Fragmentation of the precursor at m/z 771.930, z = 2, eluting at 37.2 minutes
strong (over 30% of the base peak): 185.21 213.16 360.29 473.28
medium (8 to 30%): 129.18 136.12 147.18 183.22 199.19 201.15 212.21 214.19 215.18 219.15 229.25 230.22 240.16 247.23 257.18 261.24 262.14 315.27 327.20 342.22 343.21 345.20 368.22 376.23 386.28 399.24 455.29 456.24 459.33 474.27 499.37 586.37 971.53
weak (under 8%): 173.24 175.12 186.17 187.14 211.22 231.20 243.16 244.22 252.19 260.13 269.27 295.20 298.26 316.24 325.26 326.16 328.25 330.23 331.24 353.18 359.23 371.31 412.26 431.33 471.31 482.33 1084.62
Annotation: 129.18 is y1-H2O; 147.18 is y1; 185.21 is a2; 213.16 is b2; 262.14 is y2; 342.22 is b3-H2O; 359.23 is y3-NH3; 360.29 is b3; 376.23 is y3; 431.33 is a4; 455.29 is y4-H2O; 456.24 is y4-NH3; 459.33 is b4; 473.28 is y4; 474.27 is y4 M+1; 586.37 is y5; 971.53 is y8; 1084.62 is y9
Candidate: VIFVIEQQIPNDK (confidence 99%)
Elemental formula: C71H115N17O21
Matched intensity: 51%
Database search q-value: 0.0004
Protein: Apolipophorins (LOC408961, A0A7M7SQ18)
Observed mass: 1541.845 Da
Stretches of unproven order: V1-I2, E6-Q8

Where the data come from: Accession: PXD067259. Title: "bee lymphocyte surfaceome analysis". Taxonomy: Apis mellifera. Protease used: trypsin. The instrument in this experiment was Orbitrap Exploris 240; ions were fragmented by HCD. Fragments were measured at unit resolution, so match them within 0.5 m/z.